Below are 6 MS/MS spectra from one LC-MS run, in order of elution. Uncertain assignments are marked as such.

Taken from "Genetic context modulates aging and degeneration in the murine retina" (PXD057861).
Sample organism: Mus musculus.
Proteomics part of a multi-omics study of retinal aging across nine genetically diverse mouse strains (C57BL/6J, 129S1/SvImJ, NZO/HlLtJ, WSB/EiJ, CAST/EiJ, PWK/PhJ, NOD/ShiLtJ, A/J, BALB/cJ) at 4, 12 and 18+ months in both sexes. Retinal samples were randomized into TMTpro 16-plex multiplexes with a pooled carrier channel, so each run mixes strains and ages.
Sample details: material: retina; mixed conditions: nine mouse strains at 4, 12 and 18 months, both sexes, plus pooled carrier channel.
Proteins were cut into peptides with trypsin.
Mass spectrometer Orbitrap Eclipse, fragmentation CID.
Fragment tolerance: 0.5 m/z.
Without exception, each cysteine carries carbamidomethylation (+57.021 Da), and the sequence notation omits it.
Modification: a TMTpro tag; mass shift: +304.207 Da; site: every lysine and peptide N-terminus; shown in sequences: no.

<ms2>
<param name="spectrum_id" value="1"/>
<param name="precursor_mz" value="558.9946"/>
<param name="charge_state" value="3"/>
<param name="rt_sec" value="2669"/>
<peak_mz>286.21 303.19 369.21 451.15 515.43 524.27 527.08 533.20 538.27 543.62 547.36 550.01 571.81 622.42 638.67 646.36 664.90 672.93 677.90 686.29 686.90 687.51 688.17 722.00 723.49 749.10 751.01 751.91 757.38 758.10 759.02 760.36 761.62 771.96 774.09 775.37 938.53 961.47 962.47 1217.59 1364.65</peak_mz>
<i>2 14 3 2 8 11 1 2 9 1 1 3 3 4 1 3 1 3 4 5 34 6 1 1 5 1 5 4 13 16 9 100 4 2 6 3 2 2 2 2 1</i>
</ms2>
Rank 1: KYEITEQR
Confidence: 99%
Matched intensity: 31%
Peak identities:
286.21 → y2-17
303.19 → y2
369.21 → b1^2+
533.20 → y4
571.81 → b4^2+
622.42 → b5^2+
646.36 → y5
677.90 → b6-18^2+
686.90 → b6^2+
751.01 → b7^2+
757.38 → y6-18
775.37 → y6
938.53 → y7

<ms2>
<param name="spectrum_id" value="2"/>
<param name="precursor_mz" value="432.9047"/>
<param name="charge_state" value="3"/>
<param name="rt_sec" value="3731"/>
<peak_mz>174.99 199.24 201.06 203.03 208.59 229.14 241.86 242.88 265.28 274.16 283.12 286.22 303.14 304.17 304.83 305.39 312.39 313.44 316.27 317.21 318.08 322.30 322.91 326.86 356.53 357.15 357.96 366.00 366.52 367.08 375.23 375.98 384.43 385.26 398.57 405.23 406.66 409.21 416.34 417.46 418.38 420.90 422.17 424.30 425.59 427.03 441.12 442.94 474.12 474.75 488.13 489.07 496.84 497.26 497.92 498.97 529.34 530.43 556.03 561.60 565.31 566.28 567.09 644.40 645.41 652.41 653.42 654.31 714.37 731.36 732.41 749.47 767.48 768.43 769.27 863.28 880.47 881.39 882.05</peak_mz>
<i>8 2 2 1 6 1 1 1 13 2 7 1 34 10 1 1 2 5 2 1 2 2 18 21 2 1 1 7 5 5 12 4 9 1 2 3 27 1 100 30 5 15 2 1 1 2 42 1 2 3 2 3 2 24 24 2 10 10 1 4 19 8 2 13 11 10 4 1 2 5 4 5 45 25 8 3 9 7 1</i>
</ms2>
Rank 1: EMSDIIQR with an M+1 precursor
Confidence: 99%
Matched intensity: 67%
Peak identities:
265.28 → y4^2+
303.14 → y2
322.91 → y5^2+
326.86 → b3^2+
366.52 → y6^2+
375.23 → b4-18^2+
384.43 → b4^2+
416.34 → y3
417.46 → y3 iso1
441.12 → b5^2+
497.26 → b6^2+
529.34 → y4
565.31 → b2
566.28 → b2 iso1
644.40 → y5
652.41 → b3
653.42 → b3 iso1
731.36 → y6
749.47 → b4-18
767.48 → b4
768.43 → b4 iso1
880.47 → b5

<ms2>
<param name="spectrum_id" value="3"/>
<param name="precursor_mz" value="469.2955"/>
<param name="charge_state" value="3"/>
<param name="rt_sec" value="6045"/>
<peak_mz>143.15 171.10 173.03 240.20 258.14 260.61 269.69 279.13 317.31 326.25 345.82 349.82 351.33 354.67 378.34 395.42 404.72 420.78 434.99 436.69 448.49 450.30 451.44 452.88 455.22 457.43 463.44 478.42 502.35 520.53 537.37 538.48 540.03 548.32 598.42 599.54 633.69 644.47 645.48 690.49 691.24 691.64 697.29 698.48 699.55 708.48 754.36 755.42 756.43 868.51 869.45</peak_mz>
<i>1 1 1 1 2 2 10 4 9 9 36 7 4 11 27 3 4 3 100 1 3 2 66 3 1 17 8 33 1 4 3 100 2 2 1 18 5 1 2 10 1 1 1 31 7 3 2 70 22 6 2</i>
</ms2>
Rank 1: FFVGLSK
Confidence: 99%
Matched intensity: 82%
Peak identities:
269.69 → y2^2+
326.25 → y3^2+
345.82 → y4-18^2+
354.67 → y4^2+
378.34 → b4^2+
395.42 → y5-18^2+
434.99 → b5^2+
451.44 → y1
463.44 → precursor-18^3+
520.53 → y2-18
538.48 → y2
599.54 → b2
690.49 → y4-18
698.48 → b3
699.55 → b3 iso1
708.48 → y4
755.42 → b4
756.43 → b4 iso1
868.51 → b5
869.45 → b5 iso1

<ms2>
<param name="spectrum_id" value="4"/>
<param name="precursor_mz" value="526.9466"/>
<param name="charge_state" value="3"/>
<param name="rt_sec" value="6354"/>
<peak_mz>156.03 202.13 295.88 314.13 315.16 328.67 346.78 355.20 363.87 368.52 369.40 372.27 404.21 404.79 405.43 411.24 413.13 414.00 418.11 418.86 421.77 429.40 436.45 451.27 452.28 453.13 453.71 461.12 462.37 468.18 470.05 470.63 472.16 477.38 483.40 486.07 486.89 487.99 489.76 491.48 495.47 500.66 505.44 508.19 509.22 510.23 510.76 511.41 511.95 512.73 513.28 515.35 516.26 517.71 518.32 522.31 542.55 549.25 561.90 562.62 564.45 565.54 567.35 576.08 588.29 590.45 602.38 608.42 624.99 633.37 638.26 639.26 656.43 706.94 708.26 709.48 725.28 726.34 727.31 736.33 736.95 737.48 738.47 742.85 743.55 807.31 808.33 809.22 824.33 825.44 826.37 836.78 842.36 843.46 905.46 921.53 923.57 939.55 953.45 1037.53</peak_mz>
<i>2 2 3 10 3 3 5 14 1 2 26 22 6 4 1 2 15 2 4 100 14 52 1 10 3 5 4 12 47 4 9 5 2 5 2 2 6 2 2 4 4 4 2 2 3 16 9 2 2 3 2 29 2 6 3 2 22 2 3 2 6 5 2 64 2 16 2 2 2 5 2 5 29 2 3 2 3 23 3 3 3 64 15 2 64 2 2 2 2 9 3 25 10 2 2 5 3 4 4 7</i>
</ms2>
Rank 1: VWFVSNIDGTH
Confidence: 99%
Matched intensity: 67%
Peak identities:
314.13 → y3
369.40 → b3^2+
372.27 → y7^2+
411.24 → y4-18
418.86 → b4^2+
421.77 → y8^2+
429.40 → y4
462.37 → b5^2+
495.47 → y9^2+
542.55 → y5
576.08 → b7^2+
590.45 → b2
656.43 → y6
726.34 → y7-17
727.31 → y7-17 iso1
737.48 → b3
738.47 → b3 iso1
743.55 → y7
825.44 → y8-17
826.37 → y8-17 iso1
836.78 → b4
842.36 → y8
843.46 → y8 iso1
923.57 → b5

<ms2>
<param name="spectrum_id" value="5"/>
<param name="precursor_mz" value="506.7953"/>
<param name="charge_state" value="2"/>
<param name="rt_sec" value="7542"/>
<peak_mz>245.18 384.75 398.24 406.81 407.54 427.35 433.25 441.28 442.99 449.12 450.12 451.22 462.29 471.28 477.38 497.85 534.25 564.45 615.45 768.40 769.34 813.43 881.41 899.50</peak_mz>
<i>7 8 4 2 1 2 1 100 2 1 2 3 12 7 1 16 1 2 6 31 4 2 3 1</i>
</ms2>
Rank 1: GAMGFIL
Confidence: 70%
Other possibilities: GAMGFLL (prob. 25%)
Leucine and isoleucine cannot be told apart here.
Peak identities under the best match:
245.18 → y2
433.25 → b2
497.85 → precursor-18^2+
768.40 → b5
769.34 → b5 iso1
881.41 → b6

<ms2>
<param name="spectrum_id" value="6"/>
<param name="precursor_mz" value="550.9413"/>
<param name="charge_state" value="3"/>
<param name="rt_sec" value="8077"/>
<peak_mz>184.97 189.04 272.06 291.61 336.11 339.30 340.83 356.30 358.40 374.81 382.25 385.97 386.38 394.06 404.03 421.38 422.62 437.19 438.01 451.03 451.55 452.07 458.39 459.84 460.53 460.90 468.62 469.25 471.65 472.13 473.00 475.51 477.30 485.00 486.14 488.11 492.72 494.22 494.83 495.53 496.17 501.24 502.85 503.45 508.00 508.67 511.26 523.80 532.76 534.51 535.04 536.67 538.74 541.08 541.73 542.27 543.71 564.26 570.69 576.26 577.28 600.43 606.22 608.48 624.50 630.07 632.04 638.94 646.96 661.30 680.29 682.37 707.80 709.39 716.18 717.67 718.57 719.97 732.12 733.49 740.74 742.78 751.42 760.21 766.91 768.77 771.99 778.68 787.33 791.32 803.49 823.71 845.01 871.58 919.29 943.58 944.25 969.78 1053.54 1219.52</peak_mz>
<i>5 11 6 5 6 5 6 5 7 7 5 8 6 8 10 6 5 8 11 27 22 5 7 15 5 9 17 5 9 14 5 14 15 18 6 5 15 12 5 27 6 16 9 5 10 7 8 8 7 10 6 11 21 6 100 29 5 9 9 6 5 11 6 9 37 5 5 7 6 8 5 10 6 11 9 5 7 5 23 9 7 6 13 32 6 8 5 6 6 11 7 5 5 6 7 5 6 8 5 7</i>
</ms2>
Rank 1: VVDDWANDGWGL
Confidence: 80%
Other possibilities: other (prob. 20%)
Peak identities:
189.04 → y2
503.45 → b2
600.43 → b3-18
624.50 → y11^2+
661.30 → y6
732.12 → b10^2+ or y7
733.49 → b4
751.42 → b11-18^2+
760.21 → b11^2+
1219.52 → b8